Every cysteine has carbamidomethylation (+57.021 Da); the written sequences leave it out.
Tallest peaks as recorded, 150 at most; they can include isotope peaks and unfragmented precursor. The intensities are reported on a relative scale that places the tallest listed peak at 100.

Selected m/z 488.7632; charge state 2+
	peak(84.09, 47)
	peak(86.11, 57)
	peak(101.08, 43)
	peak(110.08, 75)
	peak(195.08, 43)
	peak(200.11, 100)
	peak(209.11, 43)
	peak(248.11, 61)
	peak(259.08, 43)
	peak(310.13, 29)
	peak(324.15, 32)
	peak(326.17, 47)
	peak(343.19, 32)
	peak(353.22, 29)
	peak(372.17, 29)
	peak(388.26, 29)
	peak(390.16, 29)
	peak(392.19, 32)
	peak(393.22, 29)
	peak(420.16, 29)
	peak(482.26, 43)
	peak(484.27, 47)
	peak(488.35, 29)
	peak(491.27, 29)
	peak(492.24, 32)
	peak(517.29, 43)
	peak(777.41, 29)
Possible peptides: {"AQM(ox)LELQK": 0.90}
Molecular formula: C41H73N11O14S | Precursor mass error: +6.1 ppm | Matched intensity: 9% | Bonds covered: 3 of 7 | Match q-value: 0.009 | Neutral mass: 975.512 Da | Order taken from the database: A1-Q2, M3-L4, L6-K8
Labelled peaks: y3 (388.26) | y4 (517.29) | y6 (777.41)

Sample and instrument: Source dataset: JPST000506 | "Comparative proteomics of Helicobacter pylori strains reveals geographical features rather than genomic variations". Experimental condition: organism: Helicobacter pylori. The protein sample was treated with trypsin for digestion.